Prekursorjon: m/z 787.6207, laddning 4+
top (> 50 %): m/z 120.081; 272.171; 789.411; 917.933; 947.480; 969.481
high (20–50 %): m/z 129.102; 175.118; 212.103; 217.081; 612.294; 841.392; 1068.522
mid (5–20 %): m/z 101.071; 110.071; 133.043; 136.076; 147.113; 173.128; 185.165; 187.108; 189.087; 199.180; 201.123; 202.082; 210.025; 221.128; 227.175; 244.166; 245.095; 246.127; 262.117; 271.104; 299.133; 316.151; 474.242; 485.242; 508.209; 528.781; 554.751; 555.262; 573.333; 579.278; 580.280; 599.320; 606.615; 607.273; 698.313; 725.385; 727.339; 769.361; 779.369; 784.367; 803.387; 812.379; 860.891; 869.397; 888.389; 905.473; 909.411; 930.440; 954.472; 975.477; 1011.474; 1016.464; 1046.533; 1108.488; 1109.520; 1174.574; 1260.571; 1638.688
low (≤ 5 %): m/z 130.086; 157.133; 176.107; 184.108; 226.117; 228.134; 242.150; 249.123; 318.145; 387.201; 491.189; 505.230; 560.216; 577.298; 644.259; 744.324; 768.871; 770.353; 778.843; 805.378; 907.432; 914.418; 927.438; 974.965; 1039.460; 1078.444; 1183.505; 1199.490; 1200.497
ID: FTSLQNFSNC[Carbamidomethyl]LPNSC[Carbamidomethyl]TTQVPNHSLSHR via the M+1 peak (85%)
Formula: C132H204N42O44S2; Backbone bonds with an ion: 11 of 26; Protein: Cell division cycle protein 27 homolog (CDC27, P30260); Observed mass: 3146.454 Da (M+1 peak)
Peak assignments: 917.933 y16(2+); 947.480 y8; 120.081 Imm-F; 612.294 y16(3+); 175.118 y1; 812.379 y14(2+); 909.411 y16-NH3(2+); 474.242 y8(2+); 1046.533 y9; 133.043 Imm-C(cam); 101.071 Imm-Q; 221.128 a2; 599.320 y5; 803.387 y14-H2O(2+); 869.397 y15(2+); 110.071 Imm-H; 299.133 internal PNS; 860.891 y15-NH3(2+); 930.440 y8-NH3; 577.298 b5; 768.871 y13(2+); 249.123 b2; 560.216 internal PNSC[Carbamidomethyl]T; 491.189 internal C[Carbamidomethyl]TTQ; 318.145 b3-H2O; 907.432 b8-H2O; 770.353 y20(3+)

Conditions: The sample comes from Homo sapiens. Experimental condition: strain: primary erythroid progenitor (CFU-E) cells; material: whole cell lysate; clinical group: healthy donor; treatment: unstimulated, growth factor deprived; method: label-free LC-MS/MS, Q Exactive. Cleavage enzyme: trypsin. For these spectra the fragmentation method was HCD.